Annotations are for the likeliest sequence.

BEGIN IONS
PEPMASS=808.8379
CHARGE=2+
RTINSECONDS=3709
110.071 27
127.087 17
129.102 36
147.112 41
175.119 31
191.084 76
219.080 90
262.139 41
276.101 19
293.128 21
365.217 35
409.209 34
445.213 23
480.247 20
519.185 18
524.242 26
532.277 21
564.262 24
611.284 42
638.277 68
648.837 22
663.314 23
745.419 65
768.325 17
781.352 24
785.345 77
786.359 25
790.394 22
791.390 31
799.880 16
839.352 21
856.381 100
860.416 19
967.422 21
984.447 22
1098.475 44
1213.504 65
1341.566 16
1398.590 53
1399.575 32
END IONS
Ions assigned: 147.11: y1 +K; 262.14: y2 +D; 409.21: y3 +F; 638.28: y5 +ND; 785.35: y6 +F; 856.38: y7 +A; 984.45: y8 +Q; 1098.48: y9 +N; 1213.50: y10 +D; 1341.57: y11 +Q; 1398.59: y12 +G; 219.08: b2 +M(+15.99)A; 276.10: b3 +G; 519.19: b5 +QD; 129.10: y1-H2O; 768.33: y6-NH3; 839.35: y7-NH3; 967.42: y8-NH3; 191.08: a2
Potential peptides:
1) M(+15.99)AGQDNQAFNDFDK 99%
Theoretical neutral mass: 1615.6573 Da
Precursor error: +2.4 ppm
Matched intensity: 60%
Backbone bonds with an ion: 11 of 13
From protein: TPR repeat family protein (RL4131, Q1MBR3)
Residues: 150-163
Residues the ladder does not order: M1-A2, N10-D11

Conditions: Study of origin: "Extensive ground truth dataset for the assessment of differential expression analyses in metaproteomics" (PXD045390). Proteolysis: trypsin. Data were collected with HCD fragmentation on Orbitrap Exploris 480.